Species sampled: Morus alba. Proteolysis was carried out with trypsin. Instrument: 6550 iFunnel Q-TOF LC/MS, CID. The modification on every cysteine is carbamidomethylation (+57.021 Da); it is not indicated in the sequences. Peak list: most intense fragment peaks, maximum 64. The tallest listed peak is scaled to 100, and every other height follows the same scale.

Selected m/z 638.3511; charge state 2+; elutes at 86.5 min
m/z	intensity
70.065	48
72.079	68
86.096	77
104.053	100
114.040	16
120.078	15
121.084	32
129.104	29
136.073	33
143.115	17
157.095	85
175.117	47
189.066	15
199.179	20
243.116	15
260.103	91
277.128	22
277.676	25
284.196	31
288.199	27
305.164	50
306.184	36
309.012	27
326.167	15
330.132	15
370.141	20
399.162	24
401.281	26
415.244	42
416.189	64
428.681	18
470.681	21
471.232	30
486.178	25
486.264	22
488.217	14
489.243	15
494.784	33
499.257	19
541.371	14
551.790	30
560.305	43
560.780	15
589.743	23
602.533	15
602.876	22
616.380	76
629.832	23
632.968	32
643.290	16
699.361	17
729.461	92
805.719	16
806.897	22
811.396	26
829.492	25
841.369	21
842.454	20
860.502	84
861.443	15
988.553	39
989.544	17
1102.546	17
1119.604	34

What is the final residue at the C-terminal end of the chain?
Arginine (R).

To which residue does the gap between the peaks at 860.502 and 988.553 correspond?
Gap of 128.051 observed, consistent with residue mass 128.059 for glutamine (Q).

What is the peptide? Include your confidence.
GVMQMLNTIIR (0.99)

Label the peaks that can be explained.
imm(V) at 72.079; imm(L/I) at 86.096; imm(M) at 104.053; a2 at 129.104; b2 at 157.095; y1 at 175.117; internal MQ at 260.103; y2 at 288.199; b4-NH3 at 399.162; y3 at 401.281; b4 at 416.189; y8-NH3++ at 486.264; y8++ at 494.784; y9-NH3++ at 551.790; y9++ at 560.305; y5 at 616.380; prec-NH3++ at 629.832; b6-NH3 at 643.290; y6 at 729.461; y7 at 860.502; y8 at 988.553; y9 at 1119.604

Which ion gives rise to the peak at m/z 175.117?
m/z 175.117 = y1; the last residue (R), charge 1+.